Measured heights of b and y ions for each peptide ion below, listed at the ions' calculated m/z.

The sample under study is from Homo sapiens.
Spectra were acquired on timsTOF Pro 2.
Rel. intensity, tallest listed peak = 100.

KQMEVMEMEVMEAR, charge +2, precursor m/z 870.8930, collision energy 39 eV
-----
375.1987 64% "y3"
506.2391 51% "y4"
517.2439 56% "b4"
605.3076 100% "y5"
616.3123 69% "b5"
734.3502 36% "y6"
747.3528 59% "b6"
865.3906 21% "y7"
876.3954 9% "b7"
994.4332 49% "y8"
1125.4738 55% "y9"
1224.5421 60% "y10"
-----

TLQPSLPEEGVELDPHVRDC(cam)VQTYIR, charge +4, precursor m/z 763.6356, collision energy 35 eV
-----
343.1976 56% "b3"
390.2242 31% "y6^2+"
440.2504 15% "b4"
527.2824 18% "b5"
605.8035 44% "y9^2+"
640.3665 10% "b6"
655.3377 37% "y10^2+"
680.3726 17% "y5"
723.8672 18% "y11^2+"
772.3936 100% "y12^2+"
829.9070 46% "y13^2+"
886.4490 70% "y14^2+"
939.4717 19% "y7"
950.9703 50% "y15^2+"
1000.5046 30% "y16^2+"
1029.0153 34% "y17^2+"
1052.5259 12% "b10"
1054.4987 15% "y8"
1093.5366 25% "y18^2+"
1137.0470 17% "b20^2+"
1151.5942 15% "b11"
1158.0579 26% "y19^2+"
1186.5812 17% "b21^2+"
1206.5842 53% "y20^2+"
1280.6368 10% "b12"
1306.6423 21% "y22^2+"
-----

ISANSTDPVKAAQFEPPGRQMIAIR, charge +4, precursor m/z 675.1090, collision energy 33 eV
-----
521.3029 58% "y9^2+"
569.8293 72% "y10^2+"
603.3647 62% "y5"
707.8848 100% "y12^2+"
731.4233 68% "y6"
771.9141 59% "y13^2+"
807.4327 63% "y14^2+"
842.9512 63% "y15^2+"
906.9987 83% "y16^2+"
1005.0593 52% "y18^2+"
1062.5728 65% "y19^2+"
1138.6514 61% "y10"
-----

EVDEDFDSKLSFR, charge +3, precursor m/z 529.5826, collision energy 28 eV
-----
229.1183 14% "b2"
322.1874 18% "y2"
325.7029 21% "y5^2+"
369.2189 20% "y6^2+"
409.2194 37% "y3"
426.7323 11% "y7^2+"
500.2665 23% "y8^2+"
522.3035 100% "y4"
557.7800 38% "y9^2+"
588.2148 9% "b5"
622.3013 19% "y10^2+"
650.3984 32% "y5"
679.8148 82% "y11^2+"
729.3490 13% "y12^2+"
737.4304 31% "y6"
852.4574 36% "y7"
999.5258 11% "y8"
1114.5527 13% "y9"
1243.5953 18% "y10"
-----

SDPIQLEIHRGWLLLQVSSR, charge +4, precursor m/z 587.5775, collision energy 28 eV
-----
300.1190 84% "b3"
349.1830 65% "y3"
448.2514 57% "y4"
576.3100 100% "y5"
654.3457 56% "b6"
689.3940 31% "y6"
726.4152 52% "y12^2+"
773.4122 38% "b13^2+"
782.9572 80% "y13^2+"
783.3883 48% "b7"
802.4781 71% "y7"
829.9543 56% "b14^2+"
847.4785 78% "y14^2+"
886.4963 16% "b15^2+"
904.0205 47% "y15^2+"
968.0498 89% "y16^2+"
1024.5918 39% "y17^2+"
1545.8173 44% "b13"
-----

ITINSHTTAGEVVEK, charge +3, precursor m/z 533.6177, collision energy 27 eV
-----
276.1554 22% "y2"
375.2238 23% "y3"
442.2660 13% "b4"
474.2922 27% "y4"
535.7775 22% "y10^2+"
563.2804 22% "b11^2+"
579.2935 19% "y11^2+"
603.3348 26% "y5"
636.3149 57% "y12^2+"
660.3563 36% "y6"
692.8570 43% "y13^2+"
726.8701 17% "b14^2+"
731.3934 15% "y7"
743.3808 100% "y14^2+"
832.4411 14% "y8"
933.4888 16% "y9"
1070.5476 14% "y10"
1125.5535 18% "b11"
1157.5797 14% "y11"
1271.6227 11% "y12"
-----

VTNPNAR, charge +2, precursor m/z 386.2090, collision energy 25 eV
-----
246.1561 37% "y2"
360.1990 36% "y3"
457.2518 80% "y4"
571.2947 100% "y5"
597.2991 27% "b6"
672.3423 27% "y6"
-----